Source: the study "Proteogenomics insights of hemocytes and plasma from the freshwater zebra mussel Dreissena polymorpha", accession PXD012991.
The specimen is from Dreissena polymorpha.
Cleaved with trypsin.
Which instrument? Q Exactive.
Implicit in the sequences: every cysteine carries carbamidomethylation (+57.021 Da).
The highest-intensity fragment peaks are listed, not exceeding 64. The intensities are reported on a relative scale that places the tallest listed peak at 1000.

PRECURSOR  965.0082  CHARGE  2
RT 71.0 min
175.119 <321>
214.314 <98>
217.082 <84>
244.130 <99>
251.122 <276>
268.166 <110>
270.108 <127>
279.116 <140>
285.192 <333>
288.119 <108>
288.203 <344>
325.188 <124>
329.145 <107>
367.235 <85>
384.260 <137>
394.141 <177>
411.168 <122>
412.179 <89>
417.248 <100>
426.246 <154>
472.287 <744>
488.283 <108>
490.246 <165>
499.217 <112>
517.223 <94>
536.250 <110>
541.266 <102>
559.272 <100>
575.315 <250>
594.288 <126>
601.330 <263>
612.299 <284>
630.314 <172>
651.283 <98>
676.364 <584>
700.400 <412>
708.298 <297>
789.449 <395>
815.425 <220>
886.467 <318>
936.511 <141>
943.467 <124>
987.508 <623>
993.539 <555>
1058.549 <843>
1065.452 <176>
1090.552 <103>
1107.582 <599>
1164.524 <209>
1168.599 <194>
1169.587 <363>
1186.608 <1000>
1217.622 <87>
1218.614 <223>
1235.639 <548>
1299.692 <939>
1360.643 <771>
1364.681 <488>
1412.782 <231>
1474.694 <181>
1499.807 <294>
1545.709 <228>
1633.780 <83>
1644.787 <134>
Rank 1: AAADTSLIQATADVEPLSR - fairly high
Molecular formula: C81H137N23O31
Theoretical neutral mass: 1927.9851 Da
Precursor error: +8.7 ppm
Share of listed intensity explained: 47%
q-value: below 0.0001
Source protein: Guanine nucleotide-binding protein subunit beta (DPMN_124226, A0A9D4GV91)
Protein positions: 25-43
Measured neutral mass: 1928.002 Da
Stretches of unproven order: A1-D4, P16-S18
Peak annotations:
y1 175.119
y4 472.287
y5 601.330
y6 700.400
y7 815.425
y8 886.467
y9 987.508
y10 1058.549
y11 1186.608
y12 1299.692
y13 1412.782
y14 1499.807
b4 329.145
b6 517.223
b7 630.314
y11-18 1168.599
y11-17 1169.587
b5-18 412.179
b6-18 499.217
b7-18 612.299
internal-DT 217.082
internal-ATA 244.130
internal-ADT-18 270.108
internal-ADT 288.119